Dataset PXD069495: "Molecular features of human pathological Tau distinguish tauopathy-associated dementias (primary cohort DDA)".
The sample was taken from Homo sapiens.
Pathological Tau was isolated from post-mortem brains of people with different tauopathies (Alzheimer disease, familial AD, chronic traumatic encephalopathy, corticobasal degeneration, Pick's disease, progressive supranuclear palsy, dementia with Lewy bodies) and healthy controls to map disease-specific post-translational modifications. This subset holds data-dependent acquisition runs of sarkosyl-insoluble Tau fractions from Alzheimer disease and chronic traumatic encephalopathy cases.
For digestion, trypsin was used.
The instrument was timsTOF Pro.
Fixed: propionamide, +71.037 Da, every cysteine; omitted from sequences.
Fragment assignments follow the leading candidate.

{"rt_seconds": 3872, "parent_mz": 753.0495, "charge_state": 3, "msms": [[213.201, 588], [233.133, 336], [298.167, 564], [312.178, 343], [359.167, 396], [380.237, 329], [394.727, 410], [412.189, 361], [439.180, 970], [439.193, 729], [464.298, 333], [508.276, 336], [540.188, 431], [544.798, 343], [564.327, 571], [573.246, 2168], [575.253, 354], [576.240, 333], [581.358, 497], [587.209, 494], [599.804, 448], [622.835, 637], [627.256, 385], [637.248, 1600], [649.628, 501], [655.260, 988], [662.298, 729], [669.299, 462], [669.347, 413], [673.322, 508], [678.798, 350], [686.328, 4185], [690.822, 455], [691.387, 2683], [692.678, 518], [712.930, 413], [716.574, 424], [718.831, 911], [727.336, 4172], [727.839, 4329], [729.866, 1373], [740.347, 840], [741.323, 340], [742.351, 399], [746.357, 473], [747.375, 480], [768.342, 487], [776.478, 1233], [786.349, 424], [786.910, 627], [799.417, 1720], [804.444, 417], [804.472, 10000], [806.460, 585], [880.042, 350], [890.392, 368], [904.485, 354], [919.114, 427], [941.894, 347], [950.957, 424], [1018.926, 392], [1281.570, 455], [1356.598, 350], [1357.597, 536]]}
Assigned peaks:
* 573.246 = y5
* 686.328 = y6 +I
* 799.417 = y7 +I
* 1356.598 = y12
* 727.336 = y13(2+) +P
* 691.387 = b6
* 804.472 = b7 +I
* 729.866 = b13(2+)
* 669.299 = y6-17
* 776.478 = a7
* 747.375 = p-17(3+)
* 439.180 = internal PPED
* 655.260 = internal PPEDSE
* 727.839 = y13(2+)+i
* 1357.597 = y12+i
Hits:
* LIQHAQIPPEDSEIITNMAH	very likely, 90%
Modified residues: none | Elemental formula: C98H157N27O32S | Mass error: +2.6 ppm | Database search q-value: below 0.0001 | Source protein: Syntaxin-binding protein 1 (STXBP1, P61764) | Residues: 426-445 | Species: Homo sapiens | Cleavage: one end was not made by the enzyme | Order not shown by the fragments: L1-Q6, P9-E13, T16-H20